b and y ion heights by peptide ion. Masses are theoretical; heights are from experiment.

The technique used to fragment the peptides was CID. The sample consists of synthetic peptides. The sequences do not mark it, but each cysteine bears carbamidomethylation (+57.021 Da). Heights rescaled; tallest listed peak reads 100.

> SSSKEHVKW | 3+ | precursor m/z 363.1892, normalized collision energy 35
175.071 , 9 b2
205.097 , 5 y1
216.634 , 1 y3^2
285.163 , 3 y4^2
328.654 , 7 b6^2
333.192 , 4 y2
413.732 , 4 y6^2
432.261 , 6 y3
442.235 , 9 b8^2
457.248 , 100 y7^2
500.764 , 25 y8^2
569.319 , 2 y4
698.362 , 2 y5

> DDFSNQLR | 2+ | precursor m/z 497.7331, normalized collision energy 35
175.119 , 17 y1
231.061 , 17 b2
288.203 , 34 y2
378.130 , 22 b3
382.706 , 62 y6^2
416.262 , 18 y3
440.220 , 6 y7^2
465.162 , 18 b4
530.305 , 43 y4
579.205 , 5 b5
617.337 , 100 y5
707.263 , 16 b6
764.405 , 48 y6
820.347 , 18 b7

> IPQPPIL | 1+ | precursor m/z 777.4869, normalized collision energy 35
339.203 , 2 b3
342.239 , 12 y3
436.255 , 3 b4
439.292 , 100 y4
533.308 , 3 b5
567.350 , 3 y5
646.392 , 22 b6
664.403 , 13 y6

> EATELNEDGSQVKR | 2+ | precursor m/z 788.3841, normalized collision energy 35
302.135 , 1 b3
303.214 , 6 y2
395.214 , 15 y7^2
402.282 , 5 y3
431.177 , 3 b4
516.757 , 6 y9^2
530.341 , 5 y4
544.261 , 3 b5
573.299 , 19 y10^2
617.373 , 6 y5
637.820 , 13 y11^2
658.304 , 3 b6
674.394 , 100 y6
688.344 , 38 y12^2
723.863 , 16 y13^2
902.374 , 15 b8
918.464 , 31 y8
1032.507 , 69 y9
1145.591 , 27 y10
1174.486 , 1 b11
1273.554 , 4 b12
1274.634 , 7 y11
1375.681 , 2 y12
1401.649 , 2 b13

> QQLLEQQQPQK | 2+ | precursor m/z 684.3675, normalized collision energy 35
257.124 , 7 b2
275.171 , 1 y2
314.674 , 1 y5^2
370.208 , 7 b3
372.224 , 63 y3
443.225 , 4 y7^2
483.293 , 19 b4
499.767 , 2 y8^2
500.283 , 20 y4
556.309 , 10 y9^2
612.335 , 11 b5
620.338 , 100 y10^2
628.341 , 26 y5
740.394 , 10 b6
756.400 , 48 y6
868.452 , 15 b7
885.442 , 64 y7
996.511 , 23 b8
998.527 , 30 y8
1093.564 , 2 b9
1111.611 , 12 y9
1221.622 , 9 b10

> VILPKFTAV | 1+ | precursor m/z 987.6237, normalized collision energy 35
551.392 , 3 b5
565.334 , 2 y5
662.387 , 100 y6
698.460 , 27 b6
775.471 , 28 y7
799.508 , 22 b7
870.545 , 37 b8
888.555 , 2 y8

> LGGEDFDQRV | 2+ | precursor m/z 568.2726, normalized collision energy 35
171.113 , 2 b2
228.134 , 15 b3
274.187 , 16 y2
357.177 , 26 b4
390.188 , 5 y6^2
402.246 , 94 y3
454.709 , 16 y7^2
472.204 , 39 b5
483.220 , 21 y8^2
509.733 , 100 b9^2
511.731 , 34 y9^2
517.273 , 74 y4
619.272 , 15 b6
664.341 , 69 y5
734.299 , 50 b7
779.368 , 95 y6
862.358 , 5 b8
908.411 , 13 y7
965.432 , 27 y8
1018.459 , 6 b9
1022.454 , 35 y9

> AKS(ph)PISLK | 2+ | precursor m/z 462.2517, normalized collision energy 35
147.113 , 10 y1
200.139 , 48 b2
260.197 , 8 y2
279.186 , 9 y5^2
347.229 , 48 y3
367.138 , 19 b3
389.199 , 2 b7^2
426.733 , 31 y7^2
557.366 , 100 y5
577.275 , 12 b5
664.307 , 2 b6
724.364 , 58 y6
777.391 , 32 b7

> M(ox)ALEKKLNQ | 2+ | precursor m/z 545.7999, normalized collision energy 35
219.080 , 67 b2
261.119 , 25 y2
332.164 , 75 b3
374.203 , 8 y3
436.764 , 58 y7^2
461.206 , 33 b4
472.765 , 42 b8^2
502.298 , 42 y4
630.393 , 92 y5
717.396 , 17 b6
759.436 , 100 y6
830.480 , 33 b7
872.520 , 58 y7
943.557 , 17 y8
944.523 , 42 b8

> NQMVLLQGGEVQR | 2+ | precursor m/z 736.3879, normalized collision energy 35
243.109 , 13 b2
303.178 , 12 y2
374.149 , 27 b3
387.199 , 2 y7^2
402.246 , 22 y3
473.218 , 35 b4
531.289 , 16 y4
586.302 , 30 b5
588.310 , 26 y5
615.337 , 5 y11^2
645.331 , 100 y6
679.366 , 5 y12^2
699.386 , 56 b6
773.390 , 73 y7
827.444 , 50 b7
884.466 , 21 b8
886.474 , 51 y8
941.487 , 19 b9
999.558 , 76 y9
1070.530 , 18 b10
1098.627 , 20 y10
1169.598 , 17 b11
1229.667 , 19 y11
1297.657 , 14 b12

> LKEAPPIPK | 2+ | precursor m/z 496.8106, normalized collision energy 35
242.186 , 23 b2
244.166 , 15 y2
357.250 , 5 y3
371.229 , 11 b3
440.269 , 22 y8^2
442.266 , 12 b4
454.302 , 1 y4
551.355 , 28 y5
622.392 , 25 y6
749.456 , 29 b7
751.435 , 100 y7

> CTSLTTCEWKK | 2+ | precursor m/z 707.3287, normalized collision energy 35
262.086 , 15 b2
275.208 , 6 y2
349.118 , 11 b3
426.208 , 3 y6^2
461.287 , 16 y3
462.202 , 7 b4
476.731 , 3 y7^2
533.273 , 3 y8^2
563.249 , 4 b5
576.790 , 35 y9^2
590.330 , 7 y4
627.313 , 12 y10^2
634.276 , 2 b10^2
664.297 , 2 b6
750.360 , 24 y5
824.328 , 2 b7
851.408 , 57 y6
952.456 , 100 y7
953.370 , 42 b8
1065.540 , 30 y8
1139.450 , 7 b9
1152.572 , 62 y9
1253.620 , 2 y10
1267.545 , 8 b10